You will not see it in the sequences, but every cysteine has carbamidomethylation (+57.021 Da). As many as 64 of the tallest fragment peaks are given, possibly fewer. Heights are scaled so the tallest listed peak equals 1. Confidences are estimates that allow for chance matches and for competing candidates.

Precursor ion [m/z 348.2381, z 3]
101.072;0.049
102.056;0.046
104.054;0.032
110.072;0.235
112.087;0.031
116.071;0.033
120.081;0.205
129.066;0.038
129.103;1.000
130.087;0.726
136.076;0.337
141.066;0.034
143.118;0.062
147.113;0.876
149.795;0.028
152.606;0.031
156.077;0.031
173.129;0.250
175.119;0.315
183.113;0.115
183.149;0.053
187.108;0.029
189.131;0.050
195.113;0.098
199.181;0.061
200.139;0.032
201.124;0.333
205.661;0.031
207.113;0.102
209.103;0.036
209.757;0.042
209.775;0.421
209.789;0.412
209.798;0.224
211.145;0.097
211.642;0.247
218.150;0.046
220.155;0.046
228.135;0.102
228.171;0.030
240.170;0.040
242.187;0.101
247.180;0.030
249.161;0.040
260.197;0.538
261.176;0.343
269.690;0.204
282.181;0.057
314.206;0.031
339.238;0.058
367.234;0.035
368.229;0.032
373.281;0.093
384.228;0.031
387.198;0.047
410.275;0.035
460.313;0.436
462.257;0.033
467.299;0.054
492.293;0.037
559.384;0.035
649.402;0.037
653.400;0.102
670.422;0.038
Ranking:
#1 KKVQVSIIK, 99%
Chemical formula: C48H91N13O12
Theoretical neutral mass: 1041.6910 Da
Bonds covered: 6 of 8
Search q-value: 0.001
Fragment ions: 101.07 is imm. Q; 129.10 is b2²⁺; 130.09 is y1-NH3; 147.11 is y1; 173.13 is internal-SI-CO; 183.11 is internal-SI-H2O; 187.11 is internal-VS; 200.14 is internal-VQ-CO; 201.12 is internal-SI; 228.14 is internal-VQ; 228.17 is internal-KV; 240.17 is b2-NH3; 242.19 is y2-H2O; 260.20 is y2; 314.21 is internal-SII; 339.24 is b3-NH3; 373.28 is y3; 460.31 is y4; 467.30 is b4-NH3; 559.38 is y5; 653.40 is b6-NH3; 670.42 is b6

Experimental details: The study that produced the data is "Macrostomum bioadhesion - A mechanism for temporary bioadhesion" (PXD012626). The sample is from Macrostomum lignano. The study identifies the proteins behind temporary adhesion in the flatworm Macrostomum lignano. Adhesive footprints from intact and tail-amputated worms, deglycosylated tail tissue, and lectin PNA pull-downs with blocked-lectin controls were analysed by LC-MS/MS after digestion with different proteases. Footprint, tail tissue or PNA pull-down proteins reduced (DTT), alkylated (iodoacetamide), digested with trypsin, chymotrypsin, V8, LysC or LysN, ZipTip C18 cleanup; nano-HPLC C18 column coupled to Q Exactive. Conditions of this sample: strain: DV1; material: tail tissue; extract: deglycosylated. Enzymatic digestion was performed using trypsin. Mass spectrometer: Q Exactive. Fragmentation method: HCD.